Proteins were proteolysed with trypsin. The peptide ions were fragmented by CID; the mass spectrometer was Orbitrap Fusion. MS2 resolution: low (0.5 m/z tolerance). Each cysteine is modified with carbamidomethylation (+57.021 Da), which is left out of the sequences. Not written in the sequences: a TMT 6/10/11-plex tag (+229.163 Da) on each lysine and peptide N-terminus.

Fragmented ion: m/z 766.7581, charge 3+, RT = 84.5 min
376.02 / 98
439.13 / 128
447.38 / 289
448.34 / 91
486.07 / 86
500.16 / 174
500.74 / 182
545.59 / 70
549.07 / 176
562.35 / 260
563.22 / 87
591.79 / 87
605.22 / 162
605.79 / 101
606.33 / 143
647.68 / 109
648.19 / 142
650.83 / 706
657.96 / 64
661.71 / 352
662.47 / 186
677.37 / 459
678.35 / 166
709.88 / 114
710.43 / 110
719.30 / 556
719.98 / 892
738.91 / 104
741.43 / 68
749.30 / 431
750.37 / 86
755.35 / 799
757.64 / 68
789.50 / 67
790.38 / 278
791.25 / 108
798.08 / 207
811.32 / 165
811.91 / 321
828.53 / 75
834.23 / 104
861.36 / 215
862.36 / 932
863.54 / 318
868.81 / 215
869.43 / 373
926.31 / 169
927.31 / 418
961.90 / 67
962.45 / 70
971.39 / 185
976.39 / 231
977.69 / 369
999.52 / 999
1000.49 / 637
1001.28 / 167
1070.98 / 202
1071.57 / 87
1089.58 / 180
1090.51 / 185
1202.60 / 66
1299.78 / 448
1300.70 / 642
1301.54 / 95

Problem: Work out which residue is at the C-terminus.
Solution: K = lysine.

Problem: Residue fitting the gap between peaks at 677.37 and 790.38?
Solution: Difference 113.01, in line with leucine or isoleucine (L/I) (residue mass 113.08).

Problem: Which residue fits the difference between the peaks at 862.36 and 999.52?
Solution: Observed 137.16, residue mass 137.06, matched to histidine (H).

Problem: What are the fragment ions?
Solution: 376.02 is y1+; 447.38 is y2+; 448.34 is y2+ isotope; 500.16 is b7++; 545.59 is y8++; 549.07 is b8++; 562.35 is y3+; 563.22 is y3+ isotope; 605.22 is b9++; 650.83 is y10++; 661.71 is b10++; 677.37 is y4+; 678.35 is y4+ isotope; 719.30 is b11++ or y11++; 749.30 is b5+; 750.37 is b5+ isotope; 755.35 is b12++; 790.38 is y5+; 791.25 is y5+ isotope; 811.91 is b13++; 861.36 is y6+; 862.36 is b6+; 863.54 is b6+ isotope; 869.43 is b14++; 926.31 is b15++; 971.39 is y16++ or a7+; 976.39 is y7+; 999.52 is b7+; 1000.49 is b7+ isotope; 1089.58 is y8+; 1202.60 is y9+; 1299.78 is y10+

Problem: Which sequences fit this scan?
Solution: QGGYNIHPLIDALDDAK, 99%